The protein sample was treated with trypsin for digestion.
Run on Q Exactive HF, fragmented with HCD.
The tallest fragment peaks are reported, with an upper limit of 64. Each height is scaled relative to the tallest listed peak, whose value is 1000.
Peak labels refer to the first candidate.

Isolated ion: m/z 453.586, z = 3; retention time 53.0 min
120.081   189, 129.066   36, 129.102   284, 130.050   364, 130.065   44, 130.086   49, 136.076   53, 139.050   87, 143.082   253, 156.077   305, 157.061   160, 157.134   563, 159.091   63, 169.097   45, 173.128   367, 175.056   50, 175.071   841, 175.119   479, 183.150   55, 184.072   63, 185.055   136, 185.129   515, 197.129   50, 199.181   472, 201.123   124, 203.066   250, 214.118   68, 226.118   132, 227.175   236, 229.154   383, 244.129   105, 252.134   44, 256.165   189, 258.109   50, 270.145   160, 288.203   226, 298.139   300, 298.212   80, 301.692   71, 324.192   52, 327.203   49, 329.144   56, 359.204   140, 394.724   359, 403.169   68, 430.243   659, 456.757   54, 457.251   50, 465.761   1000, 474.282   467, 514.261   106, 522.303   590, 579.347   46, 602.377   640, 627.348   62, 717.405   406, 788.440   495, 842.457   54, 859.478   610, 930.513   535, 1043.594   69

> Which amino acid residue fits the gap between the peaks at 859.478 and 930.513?
A gap of 71.035 fits alanine (A), residue mass 71.037.

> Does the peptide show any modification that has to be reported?
No, none.

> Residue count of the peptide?
12 amino acid residues.

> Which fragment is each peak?
y_8 2+: 465.76
a_2: 175.07
y_7 2+: 430.24
y_4: 602.38
y_7: 859.48
y_9 2+: 522.30
LA-CO internal: 157.13
y_8: 930.51
LA internal: 185.13
y_6: 788.44
y_1: 175.12
IL-CO internal: 199.18
y_3: 474.28
y_5: 717.41
SI-CO internal: 173.13
y_6 2+: 394.72
b_3-H2O: 298.14
AA internal: 143.08
b_2: 203.07
IL internal: 227.18
y_2: 288.20
LAA internal: 256.17
y_5 2+: 359.20
b_2-H2O: 185.06
SI internal: 201.12
DK internal: 244.13
ILA internal: 298.21
y_4 2+: 301.69
y_9: 1043.59
AAA internal: 214.12
imm W: 159.09
AAAD internal: 329.14
y_7-NH3: 842.46
y_8-H2O 2+: 456.76
AAD internal: 258.11
y_3-NH3: 457.25
LAAA internal: 327.20

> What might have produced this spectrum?
- DSILAAADKWLR 99%

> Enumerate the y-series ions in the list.
y1, y2, y3, y4, y5, y6, y7, y8 and y9.

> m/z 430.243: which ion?
The annotation at m/z 430.243 is y_7 2+, which stands for the last 7 residues (AADKWLR), charge 2+.

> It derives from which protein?
Kynurenine/alpha-aminoadipate aminotransferase, mitochondrial (Aadat, Q9WVM8), residues 331 to 342.

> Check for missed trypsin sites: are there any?
1; cleavage was missed after K9.